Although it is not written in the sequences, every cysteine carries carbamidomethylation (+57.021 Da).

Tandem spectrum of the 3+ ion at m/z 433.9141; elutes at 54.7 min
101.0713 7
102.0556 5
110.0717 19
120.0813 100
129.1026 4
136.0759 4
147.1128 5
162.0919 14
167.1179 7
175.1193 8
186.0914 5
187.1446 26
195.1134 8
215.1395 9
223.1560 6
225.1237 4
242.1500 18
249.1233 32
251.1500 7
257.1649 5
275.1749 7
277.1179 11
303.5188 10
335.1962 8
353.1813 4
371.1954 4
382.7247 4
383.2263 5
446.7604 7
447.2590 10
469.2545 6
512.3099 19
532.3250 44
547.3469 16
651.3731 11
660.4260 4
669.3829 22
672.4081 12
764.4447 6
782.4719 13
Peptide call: FELQIHPIFR
Confidence in the match: 99%
Elemental formula: C63H94N16O14
Theoretical neutral mass: 1298.7135 Da
Precursor mass error: +5.3 ppm
Explained intensity: 66%
Bond coverage: 5 of 9
Order not shown by the fragments: F1-E2, L3-Q4, P7-F9
Assigned peaks:
* 120.0813 = F immonium
* 532.3250 = y4+
* 249.1233 = a2+
* 669.3829 = y5+
* 110.0717 = H immonium
* 512.3099 = y8++
* 242.1500 = int LQ
* 782.4719 = y6+
* 277.1179 = b2+
* 447.2590 = y7-NH3++
* 335.1962 = y5++
* 175.1193 = y1+
* 251.1500 = int IH
* 101.0713 = Q immonium
* 223.1560 = int IH-CO
* 102.0556 = E immonium
* 383.2263 = y6-NH3++
* 353.1813 = int ELQ-H2O
* 371.1954 = int ELQ

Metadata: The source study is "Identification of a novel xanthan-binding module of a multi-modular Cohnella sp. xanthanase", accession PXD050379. Material from Cohnella sp. was analysed. The sample: strain: 56 VKM B-36720; genome: JAZDQE000000000; material: culture supernatant (secretome); extract: in-gel tryptic digest. Protein cleavage by trypsin. Peptides were fragmented with HCD and the spectra were recorded on Q Exactive HF.